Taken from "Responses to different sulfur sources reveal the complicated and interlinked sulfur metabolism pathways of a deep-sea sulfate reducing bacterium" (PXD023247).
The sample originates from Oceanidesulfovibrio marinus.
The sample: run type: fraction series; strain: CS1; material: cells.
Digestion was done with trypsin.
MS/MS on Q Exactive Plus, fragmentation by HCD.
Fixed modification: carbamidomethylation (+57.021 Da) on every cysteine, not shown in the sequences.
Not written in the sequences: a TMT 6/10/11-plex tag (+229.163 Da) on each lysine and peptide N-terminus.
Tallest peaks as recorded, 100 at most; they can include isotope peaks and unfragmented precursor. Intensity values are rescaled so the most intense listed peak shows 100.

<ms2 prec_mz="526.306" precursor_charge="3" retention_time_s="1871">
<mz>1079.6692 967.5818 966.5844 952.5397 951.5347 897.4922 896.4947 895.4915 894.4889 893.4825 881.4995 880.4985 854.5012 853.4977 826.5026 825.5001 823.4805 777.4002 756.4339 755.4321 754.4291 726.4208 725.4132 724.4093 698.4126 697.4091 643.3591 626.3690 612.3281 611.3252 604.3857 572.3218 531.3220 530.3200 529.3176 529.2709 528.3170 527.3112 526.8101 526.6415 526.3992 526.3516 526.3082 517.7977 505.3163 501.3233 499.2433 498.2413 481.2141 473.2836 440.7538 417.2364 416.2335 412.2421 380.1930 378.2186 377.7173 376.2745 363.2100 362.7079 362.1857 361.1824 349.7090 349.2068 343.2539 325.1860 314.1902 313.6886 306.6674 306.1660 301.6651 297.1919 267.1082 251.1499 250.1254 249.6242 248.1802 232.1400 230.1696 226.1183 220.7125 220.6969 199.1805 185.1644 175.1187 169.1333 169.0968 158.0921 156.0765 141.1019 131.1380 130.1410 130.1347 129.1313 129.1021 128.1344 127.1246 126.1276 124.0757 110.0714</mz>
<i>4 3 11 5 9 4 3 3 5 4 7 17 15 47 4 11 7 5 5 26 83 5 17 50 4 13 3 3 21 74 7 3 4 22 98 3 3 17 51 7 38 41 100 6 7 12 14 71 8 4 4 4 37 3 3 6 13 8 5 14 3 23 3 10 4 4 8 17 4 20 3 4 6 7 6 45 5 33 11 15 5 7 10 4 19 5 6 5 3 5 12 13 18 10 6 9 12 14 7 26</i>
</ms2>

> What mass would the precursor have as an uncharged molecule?
1575.896 Da, from (m/z − 1.00728) × 3.

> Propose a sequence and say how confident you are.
{"GEIPAGVIIHEGR": "99%"}

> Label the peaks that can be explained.
m/z 175.1187: y1
m/z 232.1400: y2
m/z 361.1824: y3
m/z 498.2413: y4
m/z 249.6242: y4(2+)
m/z 611.3252: y5
m/z 306.1660: y5(2+)
m/z 724.4093: y6
m/z 362.7079: y6(2+)
m/z 823.4805: y7
m/z 412.2421: y7(2+)
m/z 880.4985: y8
m/z 440.7538: y8(2+)
m/z 951.5347: y9
m/z 416.2335: b2
m/z 529.3176: b3
m/z 626.3690: b4
m/z 697.4091: b5
m/z 754.4291: b6
m/z 853.4977: b7
m/z 966.5844: b8
m/z 1079.6692: b9
m/z 158.0921: y1-17
m/z 481.2141: y4-17
m/z 501.3233: a3
m/z 825.5001: a7
m/z 526.3082: precursor(3+)
m/z 141.1019: PA-28 internal
m/z 169.0968: PA internal
m/z 226.1183: PAG internal
m/z 251.1499: IH internal
m/z 267.1082: HE internal
m/z 325.1860: PAGV internal
m/z 380.1930: IHE internal
m/z 110.0714: H immonium
m/z 230.1696: cleaved tag
m/z 126.1276: reporter
m/z 127.1246: reporter
m/z 128.1344: reporter
m/z 129.1313: reporter
m/z 130.1347: reporter
m/z 130.1410: reporter
m/z 131.1380: reporter
m/z 250.1254: y4(2+) M+1
m/z 306.6674: y5(2+) M+1
m/z 362.1857: y3 M+1
m/z 363.2100: y6(2+) M+1
m/z 417.2364: b2 M+1
m/z 499.2433: y4 M+1
m/z 526.6415: precursor(3+) M+1
m/z 530.3200: b3 M+1
m/z 531.3220: b3 M+2
m/z 612.3281: y5 M+1
m/z 698.4126: b5 M+1
m/z 725.4132: y6 M+1
m/z 726.4208: y6 M+2
m/z 755.4321: b6 M+1
m/z 756.4339: b6 M+2
m/z 826.5026: a7 M+1
m/z 854.5012: b7 M+1
m/z 881.4995: y8 M+1
m/z 952.5397: y9 M+1
m/z 967.5818: b8 M+1

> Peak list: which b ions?
b2, b3, b4, b5, b6, b7, b8 and b9.